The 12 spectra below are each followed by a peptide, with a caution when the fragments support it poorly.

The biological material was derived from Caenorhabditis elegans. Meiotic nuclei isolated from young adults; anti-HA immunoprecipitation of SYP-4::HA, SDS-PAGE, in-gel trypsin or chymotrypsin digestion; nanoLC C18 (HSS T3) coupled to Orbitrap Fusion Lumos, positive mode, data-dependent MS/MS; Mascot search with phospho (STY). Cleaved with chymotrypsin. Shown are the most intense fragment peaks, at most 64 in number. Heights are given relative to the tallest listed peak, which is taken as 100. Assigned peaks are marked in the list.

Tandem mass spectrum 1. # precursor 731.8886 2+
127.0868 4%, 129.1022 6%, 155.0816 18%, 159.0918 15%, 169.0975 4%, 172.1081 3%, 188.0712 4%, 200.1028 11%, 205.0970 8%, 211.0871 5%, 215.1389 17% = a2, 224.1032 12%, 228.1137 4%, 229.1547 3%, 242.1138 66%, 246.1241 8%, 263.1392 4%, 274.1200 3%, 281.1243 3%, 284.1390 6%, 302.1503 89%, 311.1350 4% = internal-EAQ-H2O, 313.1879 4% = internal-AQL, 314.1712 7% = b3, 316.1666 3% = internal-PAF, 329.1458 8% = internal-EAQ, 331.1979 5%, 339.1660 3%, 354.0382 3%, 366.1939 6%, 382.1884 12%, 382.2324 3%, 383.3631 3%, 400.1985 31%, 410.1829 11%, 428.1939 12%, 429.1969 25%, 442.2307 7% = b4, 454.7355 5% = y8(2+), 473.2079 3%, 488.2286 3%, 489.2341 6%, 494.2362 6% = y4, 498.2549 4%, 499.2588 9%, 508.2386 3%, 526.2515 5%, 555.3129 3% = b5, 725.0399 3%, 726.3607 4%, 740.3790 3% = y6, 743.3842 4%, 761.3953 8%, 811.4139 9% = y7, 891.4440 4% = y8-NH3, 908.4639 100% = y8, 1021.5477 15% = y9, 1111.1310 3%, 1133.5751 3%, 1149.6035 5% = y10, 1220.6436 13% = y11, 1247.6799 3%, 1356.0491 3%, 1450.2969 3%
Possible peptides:
  LEAQLPAFVGRDF	0.99
Calculated mass: 1461.7616 Da
Intensity explained: 32%
Species: Caenorhabditis elegans

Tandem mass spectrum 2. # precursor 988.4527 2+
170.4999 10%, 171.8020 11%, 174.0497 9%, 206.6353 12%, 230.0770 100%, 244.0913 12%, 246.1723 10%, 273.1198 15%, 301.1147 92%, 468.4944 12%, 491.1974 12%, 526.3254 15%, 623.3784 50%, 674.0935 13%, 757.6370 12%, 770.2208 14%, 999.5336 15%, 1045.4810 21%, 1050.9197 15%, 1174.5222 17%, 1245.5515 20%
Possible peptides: unidentified

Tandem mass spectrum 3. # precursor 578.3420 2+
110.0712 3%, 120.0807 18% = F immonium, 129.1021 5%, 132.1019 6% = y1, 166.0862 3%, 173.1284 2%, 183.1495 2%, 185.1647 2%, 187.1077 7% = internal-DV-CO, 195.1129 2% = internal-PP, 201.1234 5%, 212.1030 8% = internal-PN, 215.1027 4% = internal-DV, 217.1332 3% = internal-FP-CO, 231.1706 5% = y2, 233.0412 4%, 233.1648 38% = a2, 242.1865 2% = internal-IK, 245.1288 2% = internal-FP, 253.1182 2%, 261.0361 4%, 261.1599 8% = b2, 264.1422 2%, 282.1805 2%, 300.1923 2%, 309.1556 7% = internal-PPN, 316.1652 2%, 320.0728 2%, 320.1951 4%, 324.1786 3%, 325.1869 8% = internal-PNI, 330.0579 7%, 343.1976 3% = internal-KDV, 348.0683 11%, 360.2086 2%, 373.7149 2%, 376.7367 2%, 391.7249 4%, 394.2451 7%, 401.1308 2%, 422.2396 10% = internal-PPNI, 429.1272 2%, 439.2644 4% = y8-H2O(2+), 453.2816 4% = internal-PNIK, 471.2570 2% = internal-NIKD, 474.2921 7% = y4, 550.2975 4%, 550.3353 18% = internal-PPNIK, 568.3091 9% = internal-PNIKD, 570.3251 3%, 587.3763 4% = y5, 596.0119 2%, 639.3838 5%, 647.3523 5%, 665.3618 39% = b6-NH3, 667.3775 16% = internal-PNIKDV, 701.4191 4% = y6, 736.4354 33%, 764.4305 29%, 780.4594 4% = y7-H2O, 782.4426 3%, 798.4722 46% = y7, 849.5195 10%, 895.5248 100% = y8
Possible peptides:
  IFPPNIKDVL	0.98
Calculated mass: 1154.6699 Da
Intensity explained: 68%

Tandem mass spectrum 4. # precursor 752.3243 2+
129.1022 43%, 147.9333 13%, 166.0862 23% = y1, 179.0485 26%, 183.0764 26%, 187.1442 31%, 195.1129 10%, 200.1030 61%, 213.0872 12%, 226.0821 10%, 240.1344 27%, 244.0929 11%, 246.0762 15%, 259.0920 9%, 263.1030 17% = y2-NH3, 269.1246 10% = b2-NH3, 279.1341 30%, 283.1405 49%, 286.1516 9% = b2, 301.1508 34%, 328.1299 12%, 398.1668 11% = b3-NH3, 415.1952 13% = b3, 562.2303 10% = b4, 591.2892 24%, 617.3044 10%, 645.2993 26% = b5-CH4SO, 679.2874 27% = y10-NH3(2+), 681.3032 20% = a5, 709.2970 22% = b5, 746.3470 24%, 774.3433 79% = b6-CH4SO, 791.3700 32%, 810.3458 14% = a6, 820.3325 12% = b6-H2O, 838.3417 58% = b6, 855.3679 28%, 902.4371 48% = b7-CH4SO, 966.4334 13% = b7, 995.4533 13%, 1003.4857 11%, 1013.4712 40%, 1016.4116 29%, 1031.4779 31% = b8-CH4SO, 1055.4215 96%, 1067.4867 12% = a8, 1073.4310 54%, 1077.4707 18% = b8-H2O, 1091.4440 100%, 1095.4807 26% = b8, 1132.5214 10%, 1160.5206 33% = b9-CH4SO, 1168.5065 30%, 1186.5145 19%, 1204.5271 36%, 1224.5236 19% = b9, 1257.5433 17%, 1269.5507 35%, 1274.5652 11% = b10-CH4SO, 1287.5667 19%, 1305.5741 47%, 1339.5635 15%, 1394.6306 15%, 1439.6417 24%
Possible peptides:
  EREM(ox)FEKEENF	0.99
Calculated mass: 1502.6348 Da
Intensity explained: 33%
Species: Caenorhabditis elegans

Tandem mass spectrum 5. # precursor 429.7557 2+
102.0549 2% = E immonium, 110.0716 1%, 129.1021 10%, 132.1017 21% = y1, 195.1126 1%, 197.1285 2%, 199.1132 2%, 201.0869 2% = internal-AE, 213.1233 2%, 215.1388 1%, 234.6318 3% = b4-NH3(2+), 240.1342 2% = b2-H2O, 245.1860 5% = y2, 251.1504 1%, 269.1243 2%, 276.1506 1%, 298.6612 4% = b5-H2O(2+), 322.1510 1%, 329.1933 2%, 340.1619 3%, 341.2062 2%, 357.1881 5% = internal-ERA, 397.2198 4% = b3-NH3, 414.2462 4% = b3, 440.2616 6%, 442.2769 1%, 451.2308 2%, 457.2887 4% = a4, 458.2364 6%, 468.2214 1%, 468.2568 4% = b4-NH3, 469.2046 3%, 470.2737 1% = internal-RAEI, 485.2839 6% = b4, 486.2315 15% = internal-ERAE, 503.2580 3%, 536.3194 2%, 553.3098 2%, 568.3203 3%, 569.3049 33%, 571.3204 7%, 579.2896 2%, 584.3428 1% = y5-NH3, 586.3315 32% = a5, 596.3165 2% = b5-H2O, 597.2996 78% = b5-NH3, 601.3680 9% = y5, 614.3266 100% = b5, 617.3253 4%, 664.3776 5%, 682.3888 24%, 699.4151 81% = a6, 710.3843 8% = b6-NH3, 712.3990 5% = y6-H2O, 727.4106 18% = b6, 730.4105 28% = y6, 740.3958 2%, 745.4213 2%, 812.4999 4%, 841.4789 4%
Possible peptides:
  KERAEIL	0.98
Calculated mass: 857.4971 Da
Intensity explained: 75%

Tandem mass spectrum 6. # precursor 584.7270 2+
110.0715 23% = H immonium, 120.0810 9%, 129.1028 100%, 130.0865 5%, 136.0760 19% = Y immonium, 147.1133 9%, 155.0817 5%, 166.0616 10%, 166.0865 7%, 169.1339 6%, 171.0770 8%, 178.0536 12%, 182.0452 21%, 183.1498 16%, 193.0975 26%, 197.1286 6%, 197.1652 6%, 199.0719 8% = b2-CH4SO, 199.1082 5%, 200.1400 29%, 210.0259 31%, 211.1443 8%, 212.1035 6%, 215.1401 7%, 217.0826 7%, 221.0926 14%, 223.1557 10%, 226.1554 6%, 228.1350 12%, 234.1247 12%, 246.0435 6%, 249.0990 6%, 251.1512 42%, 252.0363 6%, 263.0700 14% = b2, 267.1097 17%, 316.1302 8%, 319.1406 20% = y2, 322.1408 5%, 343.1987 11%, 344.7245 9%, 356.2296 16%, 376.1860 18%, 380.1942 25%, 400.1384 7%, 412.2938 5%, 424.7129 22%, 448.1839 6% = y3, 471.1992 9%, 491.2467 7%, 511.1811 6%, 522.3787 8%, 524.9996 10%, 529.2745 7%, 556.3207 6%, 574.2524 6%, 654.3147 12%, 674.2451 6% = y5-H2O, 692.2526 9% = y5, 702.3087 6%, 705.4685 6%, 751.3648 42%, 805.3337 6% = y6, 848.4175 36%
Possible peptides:
  DM(ox)TIEDEHY	0.90
Calculated mass: 1167.4390 Da
Intensity explained: 13%
Species: Caenorhabditis elegans

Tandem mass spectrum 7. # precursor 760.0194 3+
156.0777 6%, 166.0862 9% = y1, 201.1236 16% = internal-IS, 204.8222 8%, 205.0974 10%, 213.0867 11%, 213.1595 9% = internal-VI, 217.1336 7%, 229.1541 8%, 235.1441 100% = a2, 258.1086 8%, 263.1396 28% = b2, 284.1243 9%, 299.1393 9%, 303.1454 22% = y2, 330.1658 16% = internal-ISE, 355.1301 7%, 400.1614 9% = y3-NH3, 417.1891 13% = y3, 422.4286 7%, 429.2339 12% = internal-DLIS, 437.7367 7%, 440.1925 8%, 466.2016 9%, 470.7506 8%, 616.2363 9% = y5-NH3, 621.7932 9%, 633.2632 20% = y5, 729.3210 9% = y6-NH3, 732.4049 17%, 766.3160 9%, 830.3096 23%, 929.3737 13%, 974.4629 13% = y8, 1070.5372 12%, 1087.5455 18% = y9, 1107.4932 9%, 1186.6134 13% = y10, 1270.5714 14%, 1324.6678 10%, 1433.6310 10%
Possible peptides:
  VYYGDNNEHVIDLISENHF	0.90
Calculated mass: 2277.0338 Da
Intensity explained: 56%
Species: Caenorhabditis elegans

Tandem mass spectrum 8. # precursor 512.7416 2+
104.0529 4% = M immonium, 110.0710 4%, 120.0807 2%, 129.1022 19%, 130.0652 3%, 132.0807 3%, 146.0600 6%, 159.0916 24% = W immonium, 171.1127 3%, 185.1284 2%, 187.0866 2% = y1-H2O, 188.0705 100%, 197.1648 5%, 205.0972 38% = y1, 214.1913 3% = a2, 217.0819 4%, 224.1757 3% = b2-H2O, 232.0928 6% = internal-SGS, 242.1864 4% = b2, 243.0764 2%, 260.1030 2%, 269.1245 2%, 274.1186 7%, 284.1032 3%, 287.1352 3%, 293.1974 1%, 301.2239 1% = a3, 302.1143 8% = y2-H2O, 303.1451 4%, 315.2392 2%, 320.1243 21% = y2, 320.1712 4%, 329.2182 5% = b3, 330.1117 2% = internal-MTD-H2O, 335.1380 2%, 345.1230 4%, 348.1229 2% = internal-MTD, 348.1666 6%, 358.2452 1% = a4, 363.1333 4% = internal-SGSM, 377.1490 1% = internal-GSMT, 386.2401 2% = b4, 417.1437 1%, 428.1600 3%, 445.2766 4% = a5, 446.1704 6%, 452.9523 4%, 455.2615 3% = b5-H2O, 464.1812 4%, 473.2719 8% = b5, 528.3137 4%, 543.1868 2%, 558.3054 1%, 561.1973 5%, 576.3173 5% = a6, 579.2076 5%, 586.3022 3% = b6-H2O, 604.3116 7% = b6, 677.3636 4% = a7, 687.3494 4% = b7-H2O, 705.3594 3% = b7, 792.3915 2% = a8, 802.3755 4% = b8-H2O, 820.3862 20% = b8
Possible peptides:
  KISGSMTDW	0.99
Calculated mass: 1023.4695 Da
Intensity explained: 46%
Species: Caenorhabditis elegans

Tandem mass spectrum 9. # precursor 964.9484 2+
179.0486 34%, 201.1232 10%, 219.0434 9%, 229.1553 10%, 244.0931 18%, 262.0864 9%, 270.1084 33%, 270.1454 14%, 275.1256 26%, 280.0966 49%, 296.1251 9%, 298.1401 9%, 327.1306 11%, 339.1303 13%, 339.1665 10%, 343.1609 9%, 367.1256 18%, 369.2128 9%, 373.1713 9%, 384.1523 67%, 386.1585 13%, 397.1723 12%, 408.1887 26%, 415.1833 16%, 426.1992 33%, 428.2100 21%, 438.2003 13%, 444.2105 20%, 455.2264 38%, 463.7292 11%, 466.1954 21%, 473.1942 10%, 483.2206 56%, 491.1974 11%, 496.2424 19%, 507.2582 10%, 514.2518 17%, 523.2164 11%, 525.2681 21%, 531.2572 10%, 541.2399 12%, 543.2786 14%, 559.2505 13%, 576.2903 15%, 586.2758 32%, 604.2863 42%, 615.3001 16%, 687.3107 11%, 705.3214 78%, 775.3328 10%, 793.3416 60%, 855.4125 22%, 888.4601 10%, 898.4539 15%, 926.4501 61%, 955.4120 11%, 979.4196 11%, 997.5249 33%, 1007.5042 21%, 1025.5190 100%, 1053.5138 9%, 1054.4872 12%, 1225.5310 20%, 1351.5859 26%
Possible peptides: no confident match

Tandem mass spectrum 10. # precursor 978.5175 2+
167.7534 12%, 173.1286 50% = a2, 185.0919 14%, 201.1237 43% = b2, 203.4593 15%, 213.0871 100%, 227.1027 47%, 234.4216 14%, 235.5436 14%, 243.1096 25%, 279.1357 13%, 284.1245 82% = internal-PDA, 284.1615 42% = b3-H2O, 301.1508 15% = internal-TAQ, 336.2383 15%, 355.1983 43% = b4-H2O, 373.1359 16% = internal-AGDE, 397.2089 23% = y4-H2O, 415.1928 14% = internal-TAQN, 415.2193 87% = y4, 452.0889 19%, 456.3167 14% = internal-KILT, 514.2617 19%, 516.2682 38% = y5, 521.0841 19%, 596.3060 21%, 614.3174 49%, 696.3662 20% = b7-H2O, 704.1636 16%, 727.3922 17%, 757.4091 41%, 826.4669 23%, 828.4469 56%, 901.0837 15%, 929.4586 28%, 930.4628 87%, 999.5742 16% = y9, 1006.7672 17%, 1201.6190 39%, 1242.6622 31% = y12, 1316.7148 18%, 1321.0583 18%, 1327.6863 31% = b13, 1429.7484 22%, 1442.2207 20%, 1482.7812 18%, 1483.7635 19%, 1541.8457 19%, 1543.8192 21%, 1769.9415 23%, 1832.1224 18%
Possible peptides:
  SLTAQNVAGDEKILTPDAL	0.90
Calculated mass: 1955.0211 Da
Intensity explained: 38%
Species: Caenorhabditis elegans

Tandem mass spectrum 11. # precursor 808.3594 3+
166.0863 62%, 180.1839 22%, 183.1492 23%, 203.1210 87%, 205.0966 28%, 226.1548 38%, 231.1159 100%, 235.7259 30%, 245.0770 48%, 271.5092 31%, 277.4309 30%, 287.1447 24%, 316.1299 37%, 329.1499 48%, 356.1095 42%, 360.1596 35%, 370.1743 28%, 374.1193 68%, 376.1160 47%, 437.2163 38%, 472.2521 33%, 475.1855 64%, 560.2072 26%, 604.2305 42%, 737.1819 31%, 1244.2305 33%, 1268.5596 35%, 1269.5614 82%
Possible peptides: unknown

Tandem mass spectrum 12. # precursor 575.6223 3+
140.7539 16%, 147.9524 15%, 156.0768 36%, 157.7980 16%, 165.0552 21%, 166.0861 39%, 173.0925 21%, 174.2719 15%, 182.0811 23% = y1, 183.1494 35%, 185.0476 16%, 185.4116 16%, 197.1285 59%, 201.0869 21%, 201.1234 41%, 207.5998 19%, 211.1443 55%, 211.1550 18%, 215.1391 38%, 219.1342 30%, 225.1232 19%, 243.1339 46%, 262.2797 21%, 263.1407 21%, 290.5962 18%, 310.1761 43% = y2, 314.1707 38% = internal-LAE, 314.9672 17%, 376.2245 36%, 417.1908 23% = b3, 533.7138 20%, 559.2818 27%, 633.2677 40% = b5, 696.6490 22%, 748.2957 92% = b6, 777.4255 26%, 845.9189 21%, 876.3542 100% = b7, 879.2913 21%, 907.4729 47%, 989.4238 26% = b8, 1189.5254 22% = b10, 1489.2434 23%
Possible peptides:
  REMSEDQLAEIIKY	0.99
Calculated mass: 1723.8451 Da
Intensity explained: 31%
Species: Caenorhabditis elegans